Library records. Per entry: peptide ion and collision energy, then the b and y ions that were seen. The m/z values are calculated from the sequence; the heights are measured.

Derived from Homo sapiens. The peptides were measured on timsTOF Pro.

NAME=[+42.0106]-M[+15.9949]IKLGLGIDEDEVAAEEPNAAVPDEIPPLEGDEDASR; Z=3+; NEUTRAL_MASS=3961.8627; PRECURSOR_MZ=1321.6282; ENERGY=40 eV
1046.495   100 <y20++>, 1175.538   93 <y22++>, 936.451   74 <b17++>, 1113.036   68 <b21++>, 593.273   63 <y11++>, 431.232   36 <b3>, 820.376   20 <y15++>
//

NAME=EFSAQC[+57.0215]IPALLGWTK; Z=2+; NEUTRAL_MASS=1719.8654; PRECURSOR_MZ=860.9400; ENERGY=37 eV
364.150   100 <b3>, 885.519   87 <y8>, 836.361   83 <b7>, 435.187   78 <b4>, 434.240   71 <y3>, 1004.451   67 <b9>, 604.345   66 <y5>, 723.277   59 <b6>, 998.603   51 <y9>, 1286.693   39 <y11>
1158.634   37 <y10>, 717.429   31 <y6>, 788.466   25 <y7>, 563.246   21 <b5>, 1444.762   15 <y13>, 491.261   6 <y4>
//

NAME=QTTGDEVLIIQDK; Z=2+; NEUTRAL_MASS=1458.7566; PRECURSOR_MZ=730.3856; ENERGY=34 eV
390.198   100 <y3>, 844.405   45 <b8>, 731.321   40 <b7>, 262.140   35 <y2>, 616.366   34 <y5>, 1129.610   31 <y10>, 1331.705   29 <y12>, 503.282   24 <y4>, 828.519   24 <y7>, 957.562   23 <y8>
729.451   9 <y6>
//

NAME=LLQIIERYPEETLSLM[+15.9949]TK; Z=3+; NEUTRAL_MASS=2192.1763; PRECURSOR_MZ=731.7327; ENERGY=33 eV
355.234   100 <b3>, 919.982   90 <y15++>, 227.175   82 <b2>, 708.396   69 <y6>, 468.318   67 <b4>, 664.326   67 <y11++>, 863.440   63 <y14++>, 692.877   60 <b11++>, 938.486   56 <y8>, 984.011   56 <y16++>
743.401   51 <b12++>, 433.777   49 <b7++>, 581.402   46 <b5>, 1029.609   44 <b8>, 866.546   42 <b7>, 508.280   40 <y4>, 1164.582   40 <y10>, 710.445   39 <b6>, 595.312   36 <y5>, 809.444   33 <y7>
582.794   30 <y10++>, 806.898   29 <y13++>, 395.196   27 <y3>
//

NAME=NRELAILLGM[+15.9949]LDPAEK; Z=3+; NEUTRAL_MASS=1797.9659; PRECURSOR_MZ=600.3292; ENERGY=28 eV
876.413   100 <y8>, 697.399   87 <b6>, 672.356   65 <y6>, 444.245   59 <y4>, 810.483   59 <b7>, 584.315   52 <b5>, 819.392   47 <y7>
//